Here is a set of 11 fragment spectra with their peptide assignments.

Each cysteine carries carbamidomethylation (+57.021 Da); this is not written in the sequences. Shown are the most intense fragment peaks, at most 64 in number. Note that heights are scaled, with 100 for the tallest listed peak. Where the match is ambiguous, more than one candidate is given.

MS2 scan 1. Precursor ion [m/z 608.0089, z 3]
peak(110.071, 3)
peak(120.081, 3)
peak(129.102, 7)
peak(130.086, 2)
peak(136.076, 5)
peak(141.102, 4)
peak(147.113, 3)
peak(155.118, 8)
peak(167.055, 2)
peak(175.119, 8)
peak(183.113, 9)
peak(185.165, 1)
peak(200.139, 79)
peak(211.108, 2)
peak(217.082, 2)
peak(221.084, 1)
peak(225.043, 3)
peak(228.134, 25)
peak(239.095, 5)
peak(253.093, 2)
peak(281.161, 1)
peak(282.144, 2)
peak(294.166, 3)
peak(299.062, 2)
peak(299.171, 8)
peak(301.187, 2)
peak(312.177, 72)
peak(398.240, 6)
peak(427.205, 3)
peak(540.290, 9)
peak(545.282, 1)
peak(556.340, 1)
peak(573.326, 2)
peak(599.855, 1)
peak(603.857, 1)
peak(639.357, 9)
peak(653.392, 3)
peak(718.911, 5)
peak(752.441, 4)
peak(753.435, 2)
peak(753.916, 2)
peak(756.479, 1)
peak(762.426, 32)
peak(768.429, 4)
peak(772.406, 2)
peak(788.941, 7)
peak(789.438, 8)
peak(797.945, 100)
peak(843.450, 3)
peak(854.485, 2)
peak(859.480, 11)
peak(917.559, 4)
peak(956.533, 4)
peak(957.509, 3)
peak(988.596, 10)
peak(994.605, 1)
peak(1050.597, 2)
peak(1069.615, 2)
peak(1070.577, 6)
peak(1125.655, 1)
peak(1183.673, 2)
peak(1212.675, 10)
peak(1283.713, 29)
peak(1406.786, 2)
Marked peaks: 175.119 (y1) | 312.177 (y2) | 427.205 (y3) | 540.290 (y4) | 639.357 (y5) | 752.441 (y6) | 1050.597 (y10) | 603.857 (y11²⁺) | 653.392 (y12²⁺) | 718.911 (y13²⁺) | 762.426 (y14²⁺) | 797.945 (y15²⁺) | 854.485 (y16²⁺) | 228.134 (b2) | 299.171 (b3) | 772.406 (b7) | 843.450 (b8) | 1070.577 (b11) | 294.166 (y2-H2O) | 753.916 (y14-NH3²⁺) | 788.941 (y15-H2O²⁺) | 789.438 (y15-NH3²⁺) | 211.108 (b2-NH3) | 281.161 (b3-H2O) | 282.144 (b3-NH3) | 200.139 (a2) | 253.093 (internal DH) | 110.071 (immonium H)
Possible peptides:
1. NIASMVRAGGLLVIDHR	99%

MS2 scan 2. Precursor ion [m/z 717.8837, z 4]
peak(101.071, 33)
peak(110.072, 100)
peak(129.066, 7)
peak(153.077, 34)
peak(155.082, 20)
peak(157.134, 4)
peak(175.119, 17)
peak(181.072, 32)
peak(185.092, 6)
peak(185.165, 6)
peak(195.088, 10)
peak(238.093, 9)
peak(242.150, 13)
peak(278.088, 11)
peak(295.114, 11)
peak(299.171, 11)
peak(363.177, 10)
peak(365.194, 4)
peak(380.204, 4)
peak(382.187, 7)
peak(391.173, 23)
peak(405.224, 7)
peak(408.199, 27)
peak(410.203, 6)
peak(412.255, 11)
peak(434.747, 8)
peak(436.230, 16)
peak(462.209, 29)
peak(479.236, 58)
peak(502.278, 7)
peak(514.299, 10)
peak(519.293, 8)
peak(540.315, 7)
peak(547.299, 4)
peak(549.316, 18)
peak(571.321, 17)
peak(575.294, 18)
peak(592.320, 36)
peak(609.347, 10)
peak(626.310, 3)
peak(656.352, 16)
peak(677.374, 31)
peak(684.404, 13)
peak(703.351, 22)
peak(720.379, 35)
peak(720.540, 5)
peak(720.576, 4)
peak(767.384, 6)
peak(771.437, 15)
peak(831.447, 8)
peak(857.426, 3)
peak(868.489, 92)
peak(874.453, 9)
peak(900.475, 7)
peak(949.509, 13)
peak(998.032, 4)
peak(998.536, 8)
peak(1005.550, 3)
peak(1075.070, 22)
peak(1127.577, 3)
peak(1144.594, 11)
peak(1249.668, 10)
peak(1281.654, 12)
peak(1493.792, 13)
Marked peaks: 175.119 (y1) | 514.299 (y4) | 571.321 (y5) | 684.404 (y6) | 771.437 (y7) | 868.489 (y8) | 434.747 (y8²⁺) | 1005.550 (y9) | 1249.668 (y11) | 1493.792 (y13) | 949.509 (y17²⁺) | 998.032 (y18²⁺) | 1075.070 (y20²⁺) | 181.072 (b1) | 238.093 (b2) | 295.114 (b3) | 408.199 (b4) | 479.236 (b5) | 592.320 (b6) | 720.379 (b7) | 874.453 (b9) | 703.351 (b7-NH3) | 857.426 (b9-NH3) | 153.077 (a1) | 380.204 (a4) | 155.082 (internal PG) | 185.092 (internal PS) | 242.150 (internal LQ) | 299.171 (internal GGLA) | 382.187 (internal HPF) | 405.224 (internal PGLH) | 502.278 (internal PPGLH) | 519.293 (internal PGPPGL) | 626.310 (internal PFPFH) | 101.071 (immonium Q) | 110.072 (immonium H) | 998.536 (y18²⁺+i)
Possible peptides:
1. [Carbamyl]-HGGLALQPGPPGLHPFPFHPSLGPLER	99%

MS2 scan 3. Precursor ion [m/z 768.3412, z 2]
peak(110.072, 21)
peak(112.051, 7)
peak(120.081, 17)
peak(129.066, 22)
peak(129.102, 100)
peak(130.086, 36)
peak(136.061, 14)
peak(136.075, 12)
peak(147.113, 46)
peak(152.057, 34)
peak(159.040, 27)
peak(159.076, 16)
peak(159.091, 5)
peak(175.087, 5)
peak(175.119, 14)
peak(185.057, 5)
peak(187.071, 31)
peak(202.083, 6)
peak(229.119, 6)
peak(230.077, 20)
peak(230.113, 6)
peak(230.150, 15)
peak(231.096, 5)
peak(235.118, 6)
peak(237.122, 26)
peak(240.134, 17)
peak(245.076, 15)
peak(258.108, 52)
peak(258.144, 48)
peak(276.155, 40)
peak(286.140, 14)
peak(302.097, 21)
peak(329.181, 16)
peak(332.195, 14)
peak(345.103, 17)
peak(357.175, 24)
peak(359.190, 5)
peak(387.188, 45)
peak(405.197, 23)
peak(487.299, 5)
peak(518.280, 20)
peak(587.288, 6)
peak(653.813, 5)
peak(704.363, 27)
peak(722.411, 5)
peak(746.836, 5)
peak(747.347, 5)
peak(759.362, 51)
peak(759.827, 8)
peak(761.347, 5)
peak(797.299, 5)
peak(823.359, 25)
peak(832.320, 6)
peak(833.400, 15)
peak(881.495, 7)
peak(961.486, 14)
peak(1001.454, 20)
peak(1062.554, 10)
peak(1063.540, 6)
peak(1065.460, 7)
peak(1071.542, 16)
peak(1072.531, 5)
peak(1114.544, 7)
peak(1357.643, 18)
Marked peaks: 147.113 (y1) | 276.155 (y2) | 405.197 (y3) | 518.280 (y4) | 704.363 (y5) | 833.400 (y6) | 961.486 (y7) | 1062.554 (y8) | 653.813 (y10²⁺) | 159.040 (b1) | 230.077 (b2) | 345.103 (b3) | 832.320 (b7) | 129.102 (y1-H2O) | 130.086 (y1-NH3) | 258.144 (y2-H2O) | 387.188 (y3-H2O) | 587.288 (y9-H2O²⁺) | 202.083 (a2) | 759.827 (p-NH3²⁺) | 359.190 (internal ETK) | 159.091 (immonium W)
Possible peptides:
1. [Carbamyl]-DADETKEWIEEK	90%

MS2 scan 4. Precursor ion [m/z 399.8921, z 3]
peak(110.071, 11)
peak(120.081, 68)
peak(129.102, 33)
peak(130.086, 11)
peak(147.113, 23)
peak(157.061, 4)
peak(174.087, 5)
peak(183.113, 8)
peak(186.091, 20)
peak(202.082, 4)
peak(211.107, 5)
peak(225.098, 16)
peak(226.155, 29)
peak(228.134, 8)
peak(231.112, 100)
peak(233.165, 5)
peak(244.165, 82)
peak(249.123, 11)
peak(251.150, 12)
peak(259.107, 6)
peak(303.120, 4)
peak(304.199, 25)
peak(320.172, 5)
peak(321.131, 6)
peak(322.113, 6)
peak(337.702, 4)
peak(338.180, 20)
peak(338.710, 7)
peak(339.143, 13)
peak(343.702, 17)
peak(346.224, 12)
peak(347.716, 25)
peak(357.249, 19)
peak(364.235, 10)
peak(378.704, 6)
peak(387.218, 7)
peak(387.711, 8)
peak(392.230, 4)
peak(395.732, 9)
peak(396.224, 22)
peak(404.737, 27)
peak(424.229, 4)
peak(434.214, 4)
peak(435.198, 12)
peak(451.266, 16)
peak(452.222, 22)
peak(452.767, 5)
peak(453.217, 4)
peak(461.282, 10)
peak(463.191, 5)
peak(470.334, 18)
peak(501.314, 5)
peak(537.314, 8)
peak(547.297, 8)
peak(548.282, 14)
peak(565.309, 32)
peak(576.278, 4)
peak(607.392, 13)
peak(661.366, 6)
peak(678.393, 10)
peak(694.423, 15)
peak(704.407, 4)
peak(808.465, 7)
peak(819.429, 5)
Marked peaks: 147.113 (y1) | 244.165 (y2) | 357.249 (y3) | 470.334 (y4) | 607.392 (y5) | 304.199 (y5²⁺) | 694.423 (y6) | 347.716 (y6²⁺) | 808.465 (y7) | 404.737 (y7²⁺) | 461.282 (y8²⁺) | 129.102 (y1-H2O) | 130.086 (y1-NH3) | 226.155 (y2-H2O) | 338.710 (y6-H2O²⁺) | 395.732 (y7-H2O²⁺) | 396.224 (y7-NH3²⁺) | 452.767 (y8-NH3²⁺) | 259.107 (b2-H2O) | 249.123 (a2) | 174.087 (internal NS-CO) | 202.082 (internal NS) | 225.098 (internal SH) | 228.134 (internal LN) | 251.150 (internal HL) | 320.172 (internal SHL-H2O) | 321.131 (internal NSH-H2O) | 338.180 (internal SHL) | 339.143 (internal NSH) | 364.235 (internal HLL) | 451.266 (internal SHLL) | 452.222 (internal LNSH) | 110.071 (immonium H) | 120.081 (immonium F)
Possible peptides:
1. EFLNSHLLPK	99%

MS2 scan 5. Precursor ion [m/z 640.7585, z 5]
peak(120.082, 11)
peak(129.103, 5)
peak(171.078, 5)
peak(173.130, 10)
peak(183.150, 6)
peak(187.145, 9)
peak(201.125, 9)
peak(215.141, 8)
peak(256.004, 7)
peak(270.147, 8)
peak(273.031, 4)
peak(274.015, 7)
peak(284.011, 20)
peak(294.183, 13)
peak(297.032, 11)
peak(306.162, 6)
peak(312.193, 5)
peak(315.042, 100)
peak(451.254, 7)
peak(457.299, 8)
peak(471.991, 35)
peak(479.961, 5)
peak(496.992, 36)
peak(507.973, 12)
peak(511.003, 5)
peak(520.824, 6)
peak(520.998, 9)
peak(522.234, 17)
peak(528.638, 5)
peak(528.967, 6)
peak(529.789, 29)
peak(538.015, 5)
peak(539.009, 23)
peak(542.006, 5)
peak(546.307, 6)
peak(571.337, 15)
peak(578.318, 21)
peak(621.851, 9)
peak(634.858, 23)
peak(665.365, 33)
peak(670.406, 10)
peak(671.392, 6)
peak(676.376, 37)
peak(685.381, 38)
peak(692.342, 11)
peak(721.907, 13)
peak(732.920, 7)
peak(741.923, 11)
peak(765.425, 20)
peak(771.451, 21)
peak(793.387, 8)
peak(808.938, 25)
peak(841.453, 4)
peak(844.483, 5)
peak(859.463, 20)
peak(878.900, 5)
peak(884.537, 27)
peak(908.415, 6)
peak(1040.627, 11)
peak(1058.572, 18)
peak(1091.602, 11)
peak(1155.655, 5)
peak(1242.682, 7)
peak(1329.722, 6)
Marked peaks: 571.337 (y5) | 670.406 (y6) | 771.451 (y7) | 884.537 (y8) | 1040.627 (y10) | 520.824 (y10²⁺) | 1155.655 (y11) | 1242.682 (y12) | 621.851 (y12²⁺) | 1329.722 (y13) | 665.365 (y13²⁺) | 721.907 (y14²⁺) | 765.425 (y15²⁺) | 808.938 (y16²⁺) | 859.463 (y17²⁺) | 844.483 (b7) | 1058.572 (b9) | 529.789 (b9²⁺) | 578.318 (b10²⁺) | 634.858 (b11²⁺) | 685.381 (b12²⁺) | 741.923 (b13²⁺) | 528.638 (b14³⁺) | 129.103 (y1-H2O) | 676.376 (b12-H2O²⁺) | 732.920 (b13-H2O²⁺) | 173.130 (internal SL-CO) | 187.145 (internal LT-CO) | 201.125 (internal SL) | 215.141 (internal LT) | 294.183 (internal PLT-H2O) | 312.193 (internal PLT)
Possible peptides:
1. KYRIPADVDPLTITSSLSSDGVLTVNGPRK	99%

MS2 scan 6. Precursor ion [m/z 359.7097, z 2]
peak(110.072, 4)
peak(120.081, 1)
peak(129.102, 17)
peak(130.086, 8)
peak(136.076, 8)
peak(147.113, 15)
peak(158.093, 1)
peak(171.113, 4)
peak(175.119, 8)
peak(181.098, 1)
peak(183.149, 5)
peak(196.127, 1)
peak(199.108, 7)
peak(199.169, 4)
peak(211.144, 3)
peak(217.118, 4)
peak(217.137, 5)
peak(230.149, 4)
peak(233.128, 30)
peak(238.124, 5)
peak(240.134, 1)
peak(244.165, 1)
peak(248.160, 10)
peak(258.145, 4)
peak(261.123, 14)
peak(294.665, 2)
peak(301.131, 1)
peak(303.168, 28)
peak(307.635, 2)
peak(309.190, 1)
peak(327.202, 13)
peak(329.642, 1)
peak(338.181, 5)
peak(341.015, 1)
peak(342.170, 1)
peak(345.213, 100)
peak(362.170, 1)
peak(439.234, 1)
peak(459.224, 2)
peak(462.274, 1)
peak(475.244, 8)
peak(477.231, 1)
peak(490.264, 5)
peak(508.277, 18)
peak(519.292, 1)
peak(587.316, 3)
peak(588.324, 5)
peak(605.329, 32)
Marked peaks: 147.113 (y1) | 248.160 (y2) | 345.213 (y3) | 508.277 (y4) | 605.329 (y5) | 303.168 (y5²⁺) | 211.144 (b2) | 129.102 (y1-H2O) | 130.086 (y1-NH3) | 230.149 (y2-H2O) | 327.202 (y3-H2O) | 490.264 (y4-H2O) | 587.316 (y5-H2O) | 183.149 (a2) | 171.113 (internal PT-CO) | 181.098 (internal PT-H2O) | 199.108 (internal PT) | 233.128 (internal PY-CO) | 261.123 (internal PY) | 362.170 (internal YPT) | 459.224 (internal PYPT) | 136.076 (immonium Y)
Possible peptides:
1. IPYPTK	99%

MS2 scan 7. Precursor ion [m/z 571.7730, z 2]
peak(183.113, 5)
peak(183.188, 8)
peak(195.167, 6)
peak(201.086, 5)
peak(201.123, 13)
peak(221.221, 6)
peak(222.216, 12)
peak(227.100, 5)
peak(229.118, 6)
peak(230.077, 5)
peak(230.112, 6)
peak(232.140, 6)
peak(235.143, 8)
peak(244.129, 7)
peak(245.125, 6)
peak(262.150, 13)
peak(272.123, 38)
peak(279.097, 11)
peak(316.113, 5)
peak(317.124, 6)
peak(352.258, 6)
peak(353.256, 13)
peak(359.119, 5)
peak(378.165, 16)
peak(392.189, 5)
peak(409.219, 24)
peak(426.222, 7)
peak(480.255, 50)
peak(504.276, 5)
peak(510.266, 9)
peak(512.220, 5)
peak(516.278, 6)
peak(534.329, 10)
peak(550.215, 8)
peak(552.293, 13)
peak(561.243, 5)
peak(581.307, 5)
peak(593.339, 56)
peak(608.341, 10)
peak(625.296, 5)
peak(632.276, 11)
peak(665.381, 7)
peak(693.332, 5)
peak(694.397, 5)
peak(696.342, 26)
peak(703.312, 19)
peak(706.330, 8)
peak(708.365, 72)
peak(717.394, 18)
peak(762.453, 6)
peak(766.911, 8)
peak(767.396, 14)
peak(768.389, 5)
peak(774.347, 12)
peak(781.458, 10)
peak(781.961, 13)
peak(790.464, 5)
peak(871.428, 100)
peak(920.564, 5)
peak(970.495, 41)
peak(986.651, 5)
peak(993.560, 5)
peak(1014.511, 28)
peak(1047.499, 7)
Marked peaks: 262.150 (y2) | 409.219 (y3) | 480.255 (y4) | 593.339 (y5) | 708.365 (y6) | 871.428 (y7) | 970.495 (y8) | 272.123 (b2) | 550.215 (b4) | 245.125 (y2-NH3) | 392.189 (y3-NH3) | 244.129 (a2) | 201.123 (internal DI-CO) | 229.118 (internal DI) | 279.097 (internal YD) | 378.165 (internal VYD)
Possible peptides:
1. [Carbamyl]-EVYDIAFSR	99%

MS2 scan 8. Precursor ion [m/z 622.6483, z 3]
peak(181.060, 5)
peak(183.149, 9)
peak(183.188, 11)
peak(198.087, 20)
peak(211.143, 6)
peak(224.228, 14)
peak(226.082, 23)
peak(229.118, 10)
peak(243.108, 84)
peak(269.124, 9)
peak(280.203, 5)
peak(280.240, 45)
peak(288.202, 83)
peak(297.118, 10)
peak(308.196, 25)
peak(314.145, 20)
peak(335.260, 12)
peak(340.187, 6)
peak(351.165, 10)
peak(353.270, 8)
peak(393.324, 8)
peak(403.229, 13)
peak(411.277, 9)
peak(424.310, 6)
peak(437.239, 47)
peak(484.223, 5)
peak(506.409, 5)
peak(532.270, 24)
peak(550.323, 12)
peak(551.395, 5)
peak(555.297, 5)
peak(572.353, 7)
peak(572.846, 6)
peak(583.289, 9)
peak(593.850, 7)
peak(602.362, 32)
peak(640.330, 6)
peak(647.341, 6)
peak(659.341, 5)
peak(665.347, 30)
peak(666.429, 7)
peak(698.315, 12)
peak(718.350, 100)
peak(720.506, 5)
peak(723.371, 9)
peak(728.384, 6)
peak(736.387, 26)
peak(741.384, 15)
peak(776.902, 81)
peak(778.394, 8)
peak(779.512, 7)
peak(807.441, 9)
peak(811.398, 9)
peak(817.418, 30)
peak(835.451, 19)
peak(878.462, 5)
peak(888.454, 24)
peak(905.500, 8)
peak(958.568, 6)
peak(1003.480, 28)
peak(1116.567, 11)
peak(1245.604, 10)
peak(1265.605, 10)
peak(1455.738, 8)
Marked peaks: 288.202 (y2) | 403.229 (y3) | 532.270 (y4) | 718.350 (y5) | 817.418 (y6) | 888.454 (y7) | 1003.480 (y8) | 1116.567 (y9) | 1245.604 (y10) | 1455.738 (y12) | 776.902 (y13²⁺) | 243.108 (b2) | 314.145 (b3) | 351.165 (y5-NH3²⁺) | 226.082 (b2-NH3) | 297.118 (b3-NH3) | 183.149 (internal PI-CO) | 211.143 (internal PI) | 229.118 (internal LD) | 308.196 (internal PPI) | 340.187 (internal PIE) | 437.239 (internal PPIE) | 550.323 (internal PPIEL) | 665.347 (internal PPIELD)
Possible peptides:
1. [Carbamyl]-QAAPPIELDAVWEDIR	99%

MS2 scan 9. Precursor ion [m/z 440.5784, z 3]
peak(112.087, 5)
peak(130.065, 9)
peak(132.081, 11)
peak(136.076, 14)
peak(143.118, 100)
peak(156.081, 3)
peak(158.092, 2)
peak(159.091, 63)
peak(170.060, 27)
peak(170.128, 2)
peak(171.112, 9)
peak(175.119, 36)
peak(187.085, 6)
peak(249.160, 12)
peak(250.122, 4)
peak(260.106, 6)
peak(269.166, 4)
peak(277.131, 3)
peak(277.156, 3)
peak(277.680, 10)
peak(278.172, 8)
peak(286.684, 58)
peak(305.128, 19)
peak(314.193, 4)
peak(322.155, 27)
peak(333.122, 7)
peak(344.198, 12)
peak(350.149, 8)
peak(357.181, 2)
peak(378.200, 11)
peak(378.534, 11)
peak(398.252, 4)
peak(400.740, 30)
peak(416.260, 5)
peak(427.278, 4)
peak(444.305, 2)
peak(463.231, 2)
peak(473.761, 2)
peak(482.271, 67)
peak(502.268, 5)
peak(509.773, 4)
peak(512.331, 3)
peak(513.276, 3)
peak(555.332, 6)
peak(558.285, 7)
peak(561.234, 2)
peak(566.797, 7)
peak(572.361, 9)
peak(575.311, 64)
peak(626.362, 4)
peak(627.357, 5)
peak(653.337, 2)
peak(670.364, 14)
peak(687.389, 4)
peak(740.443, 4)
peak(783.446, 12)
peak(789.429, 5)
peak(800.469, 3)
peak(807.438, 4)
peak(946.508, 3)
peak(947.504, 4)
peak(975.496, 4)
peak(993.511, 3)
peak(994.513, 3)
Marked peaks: 175.119 (y1) | 444.305 (y3) | 572.361 (y4) | 286.684 (y4²⁺) | 687.389 (y5) | 344.198 (y5²⁺) | 800.469 (y6) | 400.740 (y6²⁺) | 482.271 (y7²⁺) | 575.311 (y8²⁺) | 171.112 (b2) | 158.092 (y1-NH3) | 314.193 (y2-NH3) | 427.278 (y3-NH3) | 555.332 (y4-NH3) | 278.172 (y4-NH3²⁺) | 670.364 (y5-NH3) | 783.446 (y6-NH3) | 946.508 (y7-NH3) | 473.761 (y7-NH3²⁺) | 566.797 (y8-NH3²⁺) | 143.118 (a2) | 249.160 (internal YL-CO) | 277.156 (internal YL) | 322.155 (internal WY-CO) | 350.149 (internal WY) | 398.252 (internal QIR) | 463.231 (internal IWY) | 513.276 (internal DQIR) | 112.087 (immonium R-NH3) | 136.076 (immonium Y) | 159.091 (immonium W) | 947.504 (y7-NH3+i)
Possible peptides:
1. GIWYLDQIRR	99%

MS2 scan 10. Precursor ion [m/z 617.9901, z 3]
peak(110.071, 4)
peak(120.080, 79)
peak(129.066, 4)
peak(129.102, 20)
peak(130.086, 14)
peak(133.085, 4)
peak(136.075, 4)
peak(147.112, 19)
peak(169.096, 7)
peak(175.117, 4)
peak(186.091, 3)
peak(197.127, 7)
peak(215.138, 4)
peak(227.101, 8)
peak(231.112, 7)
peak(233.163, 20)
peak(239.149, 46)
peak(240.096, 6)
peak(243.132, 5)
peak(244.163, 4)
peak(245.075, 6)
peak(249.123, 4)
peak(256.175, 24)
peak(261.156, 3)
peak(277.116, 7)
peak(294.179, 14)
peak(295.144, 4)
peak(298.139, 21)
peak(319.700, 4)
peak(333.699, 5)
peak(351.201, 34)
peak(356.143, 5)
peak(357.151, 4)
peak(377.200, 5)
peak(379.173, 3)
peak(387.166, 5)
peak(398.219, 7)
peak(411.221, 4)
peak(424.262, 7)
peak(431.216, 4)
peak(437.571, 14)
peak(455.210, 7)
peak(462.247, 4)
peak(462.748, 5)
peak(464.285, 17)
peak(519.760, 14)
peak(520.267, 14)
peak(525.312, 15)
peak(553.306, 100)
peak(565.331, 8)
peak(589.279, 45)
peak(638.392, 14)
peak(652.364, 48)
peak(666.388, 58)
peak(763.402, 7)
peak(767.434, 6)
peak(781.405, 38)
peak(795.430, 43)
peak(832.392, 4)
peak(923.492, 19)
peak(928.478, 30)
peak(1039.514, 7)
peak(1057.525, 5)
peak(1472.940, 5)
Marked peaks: 147.112 (y1) | 294.179 (y2) | 351.201 (y3) | 464.285 (y4) | 565.331 (y5) | 652.364 (y6) | 781.405 (y7) | 928.478 (y8) | 256.175 (b2) | 424.262 (b4) | 553.306 (b5) | 666.388 (b6) | 333.699 (b6²⁺) | 795.430 (b7) | 398.219 (b7²⁺) | 923.492 (b8) | 462.247 (b8²⁺) | 129.102 (y1-H2O) | 130.086 (y1-NH3) | 763.402 (y7-H2O) | 1039.514 (y9-NH3) | 519.760 (y9-H2O²⁺) | 239.149 (b2-NH3) | 120.080 (b2-NH3²⁺) | 525.312 (a5) | 638.392 (a6) | 767.434 (a7) | 169.096 (internal PA) | 197.127 (internal TI-H2O) | 215.138 (internal TI) | 243.132 (internal EL) | 249.123 (internal FE-CO) | 277.116 (internal FE) | 298.139 (internal PAE) | 411.221 (internal PAEL) | 462.748 (b8²⁺+i)
Possible peptides:
1. VRPAELEQFESTIGFK selected as M+1	90%

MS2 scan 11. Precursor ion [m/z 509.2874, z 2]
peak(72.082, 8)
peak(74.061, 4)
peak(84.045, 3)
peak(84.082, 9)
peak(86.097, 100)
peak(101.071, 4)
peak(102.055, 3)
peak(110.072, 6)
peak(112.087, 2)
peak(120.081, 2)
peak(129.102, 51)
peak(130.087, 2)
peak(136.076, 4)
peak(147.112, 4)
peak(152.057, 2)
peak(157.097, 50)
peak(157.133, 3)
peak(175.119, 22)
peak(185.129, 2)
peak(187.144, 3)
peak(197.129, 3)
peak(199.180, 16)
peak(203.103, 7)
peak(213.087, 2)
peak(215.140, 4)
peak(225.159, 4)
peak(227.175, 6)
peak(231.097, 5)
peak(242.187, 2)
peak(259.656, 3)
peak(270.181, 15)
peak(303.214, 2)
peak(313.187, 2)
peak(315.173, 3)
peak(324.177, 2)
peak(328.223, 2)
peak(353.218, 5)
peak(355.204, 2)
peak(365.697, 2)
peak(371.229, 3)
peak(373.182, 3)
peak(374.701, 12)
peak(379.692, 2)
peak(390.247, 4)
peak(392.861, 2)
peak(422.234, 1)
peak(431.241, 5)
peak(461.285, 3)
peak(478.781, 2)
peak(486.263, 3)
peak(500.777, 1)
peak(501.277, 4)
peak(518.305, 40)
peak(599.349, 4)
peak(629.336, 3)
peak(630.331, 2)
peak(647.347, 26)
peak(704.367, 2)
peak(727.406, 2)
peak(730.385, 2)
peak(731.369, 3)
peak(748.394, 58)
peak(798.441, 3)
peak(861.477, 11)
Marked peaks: 175.119 (y1) | 303.214 (y2) | 390.247 (y3) | 461.285 (y4) | 518.305 (y5) | 259.656 (y5²⁺) | 647.347 (y6) | 324.177 (y6²⁺) | 748.394 (y7) | 374.701 (y7²⁺) | 861.477 (y8) | 431.241 (y8²⁺) | 157.097 (b1) | 270.181 (b2) | 371.229 (b3) | 422.234 (b8²⁺) | 501.277 (y5-NH3) | 629.336 (y6-H2O) | 315.173 (y6-H2O²⁺) | 730.385 (y7-H2O) | 731.369 (y7-NH3) | 365.697 (y7-H2O²⁺) | 353.218 (b3-H2O) | 129.102 (a1) | 242.187 (a2) | 500.777 (p-NH3²⁺) | 187.144 (internal IT-CO) | 197.129 (internal IT-H2O) | 203.103 (internal TE-CO) | 213.087 (internal TE-H2O) | 215.140 (internal IT) | 231.097 (internal TE) | 74.061 (immonium T) | 84.045 (immonium E-H2O) | 84.082 (immonium K-NH3) | 86.097 (immonium L/I) | 102.055 (immonium E) | 112.087 (immonium R-NH3)
Possible peptides:
1. [Carbamyl]-LITEGASKR	99%

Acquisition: The origin of the sample is Homo sapiens. Protease used: trypsin. Fragmentation: HCD.